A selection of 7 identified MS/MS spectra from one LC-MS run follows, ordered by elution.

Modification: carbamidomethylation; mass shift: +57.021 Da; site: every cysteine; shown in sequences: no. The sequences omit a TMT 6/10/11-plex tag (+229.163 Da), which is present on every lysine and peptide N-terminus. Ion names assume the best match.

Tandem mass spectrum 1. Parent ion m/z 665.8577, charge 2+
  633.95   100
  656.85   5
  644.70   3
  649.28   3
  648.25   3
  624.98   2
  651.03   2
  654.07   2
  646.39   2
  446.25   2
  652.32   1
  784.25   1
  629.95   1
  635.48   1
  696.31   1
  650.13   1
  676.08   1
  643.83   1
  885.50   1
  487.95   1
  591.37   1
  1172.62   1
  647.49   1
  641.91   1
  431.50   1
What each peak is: 656.85 precursor-H2O++
Proposed sequence: SESFM(ox)QK - 85%

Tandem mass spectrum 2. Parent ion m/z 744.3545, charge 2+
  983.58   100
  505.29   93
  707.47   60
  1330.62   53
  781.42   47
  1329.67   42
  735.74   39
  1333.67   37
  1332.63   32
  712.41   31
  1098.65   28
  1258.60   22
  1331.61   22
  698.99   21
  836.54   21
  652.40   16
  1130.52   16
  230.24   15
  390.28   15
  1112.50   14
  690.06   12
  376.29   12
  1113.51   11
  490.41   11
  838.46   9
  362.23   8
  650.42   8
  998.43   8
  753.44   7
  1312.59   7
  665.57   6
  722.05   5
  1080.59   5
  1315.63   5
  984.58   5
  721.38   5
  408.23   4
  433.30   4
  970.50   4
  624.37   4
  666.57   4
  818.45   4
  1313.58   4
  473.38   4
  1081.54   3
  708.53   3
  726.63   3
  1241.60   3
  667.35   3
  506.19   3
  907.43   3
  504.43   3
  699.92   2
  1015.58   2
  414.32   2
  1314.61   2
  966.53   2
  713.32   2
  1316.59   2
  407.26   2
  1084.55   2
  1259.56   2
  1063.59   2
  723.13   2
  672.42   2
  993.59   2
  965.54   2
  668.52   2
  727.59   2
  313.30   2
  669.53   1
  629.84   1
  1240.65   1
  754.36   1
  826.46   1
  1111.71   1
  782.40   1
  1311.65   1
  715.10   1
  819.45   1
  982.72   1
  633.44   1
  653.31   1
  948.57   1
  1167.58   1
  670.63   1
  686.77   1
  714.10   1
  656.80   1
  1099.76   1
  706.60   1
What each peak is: 376.29 y1+ +K, 490.41 y2+ +N, 650.42 y3+ +C, 707.47 y4+ +G, 836.54 y5+ +E, 983.58 y6+ +F, 1098.65 y7+ +D, 390.28 b1+ +C, 505.29 b2+ +D, 652.40 b3+ +F, 781.42 b4+ +E, 838.46 b5+ +G, 998.43 b6+ +C, 1112.50 b7+ +N, 473.38 y2-NH3+, 818.45 y5-H2O+, 966.53 y6-NH3+, 1080.59 y7-H2O+, 362.23 a1+, 624.37 a3+, 753.44 a4+, 970.50 a6+, 735.74 precursor-H2O++, 506.19 b2+ M+1, 653.31 b3+ M+1, 708.53 y4+ M+1, 782.40 b4+ M+1, 984.58 y6+ M+1, 1099.76 y7+ M+1, 1113.51 b7+ M+1
Proposed sequence: CDFEGCNK - 99%

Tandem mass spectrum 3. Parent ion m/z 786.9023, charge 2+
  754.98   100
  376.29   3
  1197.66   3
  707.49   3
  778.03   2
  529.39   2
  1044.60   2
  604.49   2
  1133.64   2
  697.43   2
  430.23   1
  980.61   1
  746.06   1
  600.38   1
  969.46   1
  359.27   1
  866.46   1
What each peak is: 376.29 y1+ +K, 604.49 y3+ +ID, 707.49 b4+, 969.46 b6+ +M(ox)D, 1197.66 b8+ +ID
Proposed sequence: AYQDM(ox)DIDK - 90%

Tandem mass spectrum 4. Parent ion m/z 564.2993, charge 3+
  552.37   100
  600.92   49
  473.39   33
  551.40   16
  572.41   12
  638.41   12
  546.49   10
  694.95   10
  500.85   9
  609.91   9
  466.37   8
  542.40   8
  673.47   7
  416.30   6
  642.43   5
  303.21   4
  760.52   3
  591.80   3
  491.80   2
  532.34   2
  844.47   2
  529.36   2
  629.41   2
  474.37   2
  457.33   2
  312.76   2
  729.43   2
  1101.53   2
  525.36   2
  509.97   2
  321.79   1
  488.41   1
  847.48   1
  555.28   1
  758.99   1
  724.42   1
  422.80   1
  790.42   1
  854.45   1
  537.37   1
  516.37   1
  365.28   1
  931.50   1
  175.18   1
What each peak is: 303.21 y2+ +QR, 416.30 y3+ +L, 473.39 y4+ +G, 572.41 y5+ +V, 673.47 y6+ +T, 760.52 y7+ +S, 847.48 y8+ +S, 642.43 b4+, 844.47 b6+ +SD, 931.50 b7+ +S, 466.37 b7++, 609.91 b10++ +STV, 638.41 b11++ +G, 694.95 b12++ +L, 500.85 b8-H2O++, 551.40 b9-H2O++, 600.92 b10-H2O++, 474.37 y4+ M+1
Proposed sequence: DPSLSDSSTVGLQR - 99%

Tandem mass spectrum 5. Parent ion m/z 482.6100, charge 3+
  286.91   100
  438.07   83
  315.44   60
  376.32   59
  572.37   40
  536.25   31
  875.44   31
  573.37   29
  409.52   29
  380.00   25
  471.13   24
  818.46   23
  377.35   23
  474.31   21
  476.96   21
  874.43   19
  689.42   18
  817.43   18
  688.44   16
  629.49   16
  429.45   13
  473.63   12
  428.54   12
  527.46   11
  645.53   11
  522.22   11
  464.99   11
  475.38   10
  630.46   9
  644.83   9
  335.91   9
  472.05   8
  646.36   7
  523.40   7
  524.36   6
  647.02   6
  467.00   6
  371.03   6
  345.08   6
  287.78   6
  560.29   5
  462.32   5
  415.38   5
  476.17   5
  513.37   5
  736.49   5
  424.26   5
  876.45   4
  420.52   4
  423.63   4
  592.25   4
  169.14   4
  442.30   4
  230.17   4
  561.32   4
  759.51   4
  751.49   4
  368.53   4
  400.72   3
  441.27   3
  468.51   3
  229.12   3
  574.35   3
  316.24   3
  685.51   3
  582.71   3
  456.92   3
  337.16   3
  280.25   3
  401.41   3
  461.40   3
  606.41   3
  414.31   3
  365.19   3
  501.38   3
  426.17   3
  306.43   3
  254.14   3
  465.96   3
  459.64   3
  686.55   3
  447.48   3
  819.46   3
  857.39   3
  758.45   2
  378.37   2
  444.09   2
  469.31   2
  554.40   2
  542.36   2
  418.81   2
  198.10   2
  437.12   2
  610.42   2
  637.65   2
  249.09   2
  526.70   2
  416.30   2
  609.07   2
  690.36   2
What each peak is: 376.32 y1+ +K, 475.38 y2+ +V, 572.37 y3+ +P, 286.91 y3++, 629.49 y4+ +G, 315.44 y4++, 758.45 y5+ +E, 380.00 y5++, 560.29 b3+ +GWS, 688.44 b4+ +Q, 817.43 b5+ +E, 409.52 b5++, 874.43 b6+ +G, 438.07 b6++, 536.25 b8++ +PV, 542.36 b3-H2O+, 335.91 b4-H2O++, 476.96 precursor-H2O+++
Proposed sequence: GWSQEGPVK - 99%

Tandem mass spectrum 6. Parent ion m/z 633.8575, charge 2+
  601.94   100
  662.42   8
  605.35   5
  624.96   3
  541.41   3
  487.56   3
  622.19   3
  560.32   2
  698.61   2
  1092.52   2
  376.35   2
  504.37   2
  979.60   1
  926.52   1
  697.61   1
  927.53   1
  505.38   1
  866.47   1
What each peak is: 662.42 y5+, 605.35 b3+ +LM(ox)D, 866.47 b5+ +NF, 979.60 b6+ +L, 624.96 precursor-H2O++
Proposed sequence: LM(ox)DNFLIR - 90%

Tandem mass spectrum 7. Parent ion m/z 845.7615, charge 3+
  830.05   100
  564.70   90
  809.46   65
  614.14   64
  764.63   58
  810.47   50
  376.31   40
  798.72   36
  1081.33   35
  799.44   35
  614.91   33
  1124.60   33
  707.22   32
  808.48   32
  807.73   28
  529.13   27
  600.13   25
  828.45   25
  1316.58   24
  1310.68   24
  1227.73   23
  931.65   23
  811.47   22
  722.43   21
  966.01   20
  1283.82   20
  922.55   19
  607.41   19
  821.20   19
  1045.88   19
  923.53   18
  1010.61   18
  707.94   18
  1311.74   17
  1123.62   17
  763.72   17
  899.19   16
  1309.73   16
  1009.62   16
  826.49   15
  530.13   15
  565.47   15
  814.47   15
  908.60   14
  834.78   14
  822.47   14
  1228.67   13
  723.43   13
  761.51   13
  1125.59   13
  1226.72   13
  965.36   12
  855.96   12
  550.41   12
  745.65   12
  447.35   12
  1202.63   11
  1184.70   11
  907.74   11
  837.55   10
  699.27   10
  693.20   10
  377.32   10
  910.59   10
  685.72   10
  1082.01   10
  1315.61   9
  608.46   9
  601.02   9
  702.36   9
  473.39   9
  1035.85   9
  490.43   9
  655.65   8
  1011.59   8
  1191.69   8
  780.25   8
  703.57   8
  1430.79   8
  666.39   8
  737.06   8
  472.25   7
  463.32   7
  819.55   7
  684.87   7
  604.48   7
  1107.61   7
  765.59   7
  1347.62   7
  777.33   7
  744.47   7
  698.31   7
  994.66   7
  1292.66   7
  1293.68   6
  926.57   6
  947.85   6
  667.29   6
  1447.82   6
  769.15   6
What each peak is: 376.31 y1+ +K, 447.35 y2+ +A, 607.41 y3+ +C, 722.43 y4+ +D, 809.46 y5+ +S, 922.55 y6+ +I, 1009.62 y7+ +S, 1123.62 y8+ +N, 1309.73 y9+ +W, 655.65 y9++, 666.39 b4+, 564.70 b8++, 1226.72 b9+ +V, 614.14 b9++, 707.22 b10++ +W, 807.73 b12++ +NS, 907.74 b14++ +IS, 965.36 b15++ +D, 1292.66 y9-NH3+, 926.57 y14-H2O++, 798.72 b12-H2O++, 529.13 b7++ or b3+, 377.32 y1+ M+1, 608.46 y3+ M+1, 723.43 y4+ M+1, 1293.68 y9-NH3+ M+1
Proposed sequence: GELHFENAVWNSISDCAK - 99%

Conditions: The biological material was derived from Homo sapiens. Sample details: run type: fraction series; strain: Jurkat; material: cells; health: T-cell acute lymphoblastic leukemia cell line; time: 4 hours; tmt channels: vehicle (DMSO) x3, ALV1 1 µM, ALV2 1 µM; fraction: 24. Digested with trypsin. Instrument: Orbitrap Fusion Lumos (fragmentation by CID). Low-resolution MS/MS; allow 0.5 m/z on fragment masses.